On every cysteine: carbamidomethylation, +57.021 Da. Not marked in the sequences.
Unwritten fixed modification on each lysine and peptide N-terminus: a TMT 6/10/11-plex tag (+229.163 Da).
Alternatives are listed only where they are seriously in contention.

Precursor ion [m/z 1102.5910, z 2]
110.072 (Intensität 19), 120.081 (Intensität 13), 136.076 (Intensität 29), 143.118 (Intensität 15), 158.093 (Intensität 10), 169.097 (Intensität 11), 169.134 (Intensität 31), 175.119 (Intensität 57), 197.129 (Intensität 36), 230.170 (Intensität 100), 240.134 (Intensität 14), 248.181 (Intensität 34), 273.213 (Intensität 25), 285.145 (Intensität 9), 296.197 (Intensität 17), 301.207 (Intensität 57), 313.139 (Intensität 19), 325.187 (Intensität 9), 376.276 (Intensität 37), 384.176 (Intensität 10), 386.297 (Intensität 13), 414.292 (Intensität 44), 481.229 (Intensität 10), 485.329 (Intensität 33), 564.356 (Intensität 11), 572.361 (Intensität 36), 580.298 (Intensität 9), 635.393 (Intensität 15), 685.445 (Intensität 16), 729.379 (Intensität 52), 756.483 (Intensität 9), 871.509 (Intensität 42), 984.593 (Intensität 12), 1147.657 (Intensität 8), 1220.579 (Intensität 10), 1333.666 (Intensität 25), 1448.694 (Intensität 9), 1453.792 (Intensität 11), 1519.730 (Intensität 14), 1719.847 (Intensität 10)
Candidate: ALASLADIYVNDAFGAAHR
Confidence in the match: secure, 99%
PTMs: only the fixed ones; Calculated monoisotopic mass: 2203.1589 Da; Bond coverage: 11 of 18
Assigned peaks:
110.072	imm(H)
120.081	imm(F)
136.076	imm(Y)
158.093	y1-NH3
175.119	y1
230.170	tag ion
273.213	a1
301.207	b1
386.297	a2
414.292	b2
485.329	b3
572.361	b4
685.445	b5
729.379	y7
756.483	b6
871.509	b7
984.593	b8
1147.657	b9
1220.579	y11
1333.666	y12
1448.694	y13
1519.730	y14
1719.847	y16

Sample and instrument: Sampled organism(s): Synechococcus elongatus PCC 7942 = FACHB-805. The sample: strain: PCC 7942. Peptides were generated by digestion with trypsin. Spectrometer: Q Exactive HF.